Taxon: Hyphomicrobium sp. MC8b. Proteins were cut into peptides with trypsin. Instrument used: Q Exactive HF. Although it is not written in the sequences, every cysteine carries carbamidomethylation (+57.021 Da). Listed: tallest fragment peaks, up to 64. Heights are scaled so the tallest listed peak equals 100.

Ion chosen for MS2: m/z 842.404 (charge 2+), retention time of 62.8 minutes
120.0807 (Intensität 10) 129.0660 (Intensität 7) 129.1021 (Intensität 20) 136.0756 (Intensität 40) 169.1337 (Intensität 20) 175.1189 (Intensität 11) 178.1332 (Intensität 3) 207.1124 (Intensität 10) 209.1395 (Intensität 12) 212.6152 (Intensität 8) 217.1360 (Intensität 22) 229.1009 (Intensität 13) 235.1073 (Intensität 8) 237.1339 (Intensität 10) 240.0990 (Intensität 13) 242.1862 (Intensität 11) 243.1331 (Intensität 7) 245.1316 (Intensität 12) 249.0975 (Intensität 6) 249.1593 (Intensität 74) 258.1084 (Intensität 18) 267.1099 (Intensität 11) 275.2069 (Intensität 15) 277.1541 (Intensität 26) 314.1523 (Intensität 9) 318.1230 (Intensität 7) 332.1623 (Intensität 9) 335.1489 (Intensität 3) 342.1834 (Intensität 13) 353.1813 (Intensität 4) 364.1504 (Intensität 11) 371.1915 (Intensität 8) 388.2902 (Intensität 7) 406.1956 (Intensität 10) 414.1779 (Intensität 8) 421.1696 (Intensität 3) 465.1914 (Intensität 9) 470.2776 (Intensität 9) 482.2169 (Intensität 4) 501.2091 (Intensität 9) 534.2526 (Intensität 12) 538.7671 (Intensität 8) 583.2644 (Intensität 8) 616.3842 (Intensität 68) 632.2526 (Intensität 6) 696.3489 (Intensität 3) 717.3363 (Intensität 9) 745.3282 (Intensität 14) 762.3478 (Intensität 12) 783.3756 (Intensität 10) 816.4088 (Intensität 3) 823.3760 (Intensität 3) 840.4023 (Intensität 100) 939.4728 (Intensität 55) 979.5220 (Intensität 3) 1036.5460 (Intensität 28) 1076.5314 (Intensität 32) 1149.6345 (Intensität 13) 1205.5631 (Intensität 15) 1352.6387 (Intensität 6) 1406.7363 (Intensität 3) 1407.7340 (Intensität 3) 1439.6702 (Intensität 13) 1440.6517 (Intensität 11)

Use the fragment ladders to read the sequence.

Charge 2+ and m/z 842.404 put the neutral mass of the precursor at 1682.793 Da.

y-ion series, C-terminus onward, starting at 19.018 (water plus a proton):
y1 175.1189: +156.1011 = R
y2 335.1489: +160.0300 = C(+57.02)
y3 482.2169: +147.0680 = F
y4 583.2644: +101.0475 = T
y5 696.3489: +113.0845 = L/I
y6 783.3756: +87.0267 = S
y7 840.4023: +57.0267 = G
y8 939.4728: +99.0705 = V
y9 1076.5314: +137.0586 = H
y10 1205.5631: +129.0317 = E
y11 1352.6387: +147.0756 = F
y12 1439.6702: +87.0315 = S
Remaining mass between the last y ion and MH+: 244.13 = possibly F + P, or L/I + M

The b ladder begins at 1.007 (a proton) and is read from the N-terminus:
b2 245.1316: +244.1243 = possibly F + P, or L/I + M
b3 332.1623: +87.0307 = S
b(n) 745.3282: +413.1659 = an unresolved gap

That gives [gap 244.1243]SFEHVGSLTFCR; these steps do not settle the rest. Leu and Ile weigh the same, so both are written L.

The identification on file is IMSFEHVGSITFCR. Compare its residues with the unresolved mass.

- IM: calculated 244.125, observed 244.1243
Total: 1682.791 Da calculated, 1682.793 Da from the precursor.

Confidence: 99%
Peak annotations: 120.08 (Imm-F), 175.12 (y1), 217.14 (a2), 245.13 (b2), 314.15 (b3-H2O), 318.12 (y2-NH3), 332.16 (b3), 335.15 (y2), 364.15 (int SFE), 414.18 (int FEH), 465.19 (y3-NH3), 482.22 (y3), 501.21 (int SFEH), 538.77 (y9 2+), 583.26 (y4), 696.35 (y5), 717.34 (a6), 745.33 (b6), 783.38 (y6), 823.38 (y7-NH3), 840.40 (y7), 939.47 (y8), 1076.53 (y9), 1205.56 (y10), 1352.64 (y11), 1439.67 (y12)
Probable co-eluting peptide: YIEQIGTFDPMLKK, 2+, precursor 841.95. Ions: 275.21 (y2), 277.15 (b2), 388.29 (y3), 406.20 (b3), 534.25 (b4), 616.38 (y5), 979.52 (y8), 1036.55 (y9), 1149.63 (y10), 1406.74 (y12)